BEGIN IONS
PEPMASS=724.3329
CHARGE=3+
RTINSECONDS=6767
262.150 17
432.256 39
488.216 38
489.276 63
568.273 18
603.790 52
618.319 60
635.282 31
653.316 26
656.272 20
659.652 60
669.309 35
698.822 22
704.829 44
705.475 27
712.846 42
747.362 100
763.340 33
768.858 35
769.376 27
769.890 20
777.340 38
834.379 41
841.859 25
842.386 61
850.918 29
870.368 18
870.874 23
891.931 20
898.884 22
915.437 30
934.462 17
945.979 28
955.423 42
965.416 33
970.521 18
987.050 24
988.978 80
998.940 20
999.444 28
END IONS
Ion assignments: y2 (262.150); y4 (432.256); y5 (489.276); y6 (618.319); y7 (747.362); y10^2+ (568.273); y11^2+ (603.790); y12^2+ (669.309); y13^2+ (704.829); y14^2+ (768.858); y15^2+ (842.386); y16^2+ (891.931); b5 (488.216); b6 (635.282); b7 (763.340); b8 (834.379); b9 (965.416)
Ranked matches:
- GAMEVFQAMAM[+15.9949]QLEQ[+0.9840]GGLSR	0.98
Mods: oxidation on M11 and deamidation on Q15; Theoretical neutral mass: 2169.9857 Da; Precursor mass error: -4.1 ppm; Explained intensity: 51%; Precursor neutral mass: 2169.977 Da

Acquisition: The proteins were cleaved with trypsin. The instrument in this experiment was LTQ Orbitrap Velos; ions were fragmented by CID.